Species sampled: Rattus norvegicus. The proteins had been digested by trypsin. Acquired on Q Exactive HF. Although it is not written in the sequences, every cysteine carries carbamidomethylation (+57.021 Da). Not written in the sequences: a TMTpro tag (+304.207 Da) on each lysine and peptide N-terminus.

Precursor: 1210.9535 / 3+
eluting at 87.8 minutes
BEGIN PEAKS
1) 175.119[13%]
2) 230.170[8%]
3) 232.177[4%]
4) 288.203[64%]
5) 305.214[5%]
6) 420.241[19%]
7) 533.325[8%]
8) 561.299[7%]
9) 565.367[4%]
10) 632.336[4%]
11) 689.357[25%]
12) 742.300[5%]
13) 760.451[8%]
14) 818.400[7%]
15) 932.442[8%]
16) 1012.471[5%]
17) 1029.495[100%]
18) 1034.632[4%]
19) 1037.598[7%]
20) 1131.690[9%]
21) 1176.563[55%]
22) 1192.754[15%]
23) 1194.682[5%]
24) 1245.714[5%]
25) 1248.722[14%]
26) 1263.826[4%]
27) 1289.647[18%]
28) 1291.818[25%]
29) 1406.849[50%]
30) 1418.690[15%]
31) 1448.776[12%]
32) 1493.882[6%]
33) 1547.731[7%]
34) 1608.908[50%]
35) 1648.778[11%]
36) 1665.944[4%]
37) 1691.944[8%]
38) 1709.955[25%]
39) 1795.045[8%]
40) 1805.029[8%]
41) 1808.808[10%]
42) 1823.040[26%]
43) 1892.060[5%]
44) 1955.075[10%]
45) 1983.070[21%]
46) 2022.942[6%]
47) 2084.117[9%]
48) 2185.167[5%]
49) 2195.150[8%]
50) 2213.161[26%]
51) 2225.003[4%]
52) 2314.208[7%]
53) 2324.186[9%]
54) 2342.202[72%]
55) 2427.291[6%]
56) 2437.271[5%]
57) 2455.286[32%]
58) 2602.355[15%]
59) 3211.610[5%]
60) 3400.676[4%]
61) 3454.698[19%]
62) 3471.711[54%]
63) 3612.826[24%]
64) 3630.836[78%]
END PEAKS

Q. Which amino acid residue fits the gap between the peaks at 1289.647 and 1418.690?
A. The spacing of 129.043 matches glutamate (E), whose residue mass is 129.043.

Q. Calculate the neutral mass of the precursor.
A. It comes to 3629.839 Da, via (m/z − 1.00728) × 3.

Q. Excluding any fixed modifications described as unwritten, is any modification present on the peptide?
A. No reportable modification.

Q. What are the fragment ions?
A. 175.119 y(1) +R; 288.203 y(2) +L; 561.299 y(5) +GTD; 632.336 y(6) +A; 689.357 y(7) +G; 818.400 y(8) +E; 932.442 y(9) +N; 1029.495 y(10) +P; 1176.563 y(11) +F; 1289.647 y(12) +I; 1418.690 y(13) +E; 1547.731 y(14) +E; 1648.778 y(15) +T; 1808.808 y(16) +C; 2022.942 y(18) +TL; 2225.003 y(20) +SD; 3211.610 y(26); 420.241 b(1) +D; 533.325 b(2) +L; 760.451 b(4) +LN; 1192.754 b(5) +K; 1291.818 b(6) +V; 1406.849 b(7) +D; 1493.882 b(8) +S; 1608.908 b(9) +D; 1709.955 b(10) +T; 1823.040 b(11) +L; 1983.070 b(12) +C; 2084.117 b(13) +T; 2213.161 b(14) +E; 2342.202 b(15) +E; 2455.286 b(16) +I; 2602.355 b(17) +F; 1012.471 y(10)-NH3; 1691.944 b(10)-H2O; 1805.029 b(11)-H2O; 2195.150 b(14)-H2O; 2324.186 b(15)-H2O; 2437.271 b(16)-H2O; 1263.826 a(6); 1795.045 a(11); 1955.075 a(12); 2185.167 a(14); 2314.208 a(15); 2427.291 a(16); 3630.836 precursor; 305.214 intact tag

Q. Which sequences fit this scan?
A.
* DLLNKVDSDTLCTEEIFPNEGAGTDLR | 99%

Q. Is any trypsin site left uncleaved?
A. Cleavage was missed after K5, for a total of 1.

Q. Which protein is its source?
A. NADH-ubiquinone oxidoreductase 75 kDa subunit, mitochondrial (Ndufs1, Q66HF1), residues 356 to 382.

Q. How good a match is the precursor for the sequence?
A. Calculation gives m/z 1210.9533, hence an error of +0.2 ppm.

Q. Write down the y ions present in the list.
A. y1, y2, y5, y6, y7, y8, y9, y10, y11, y12, y13, y14, y15, y16, y18, y20 and y26.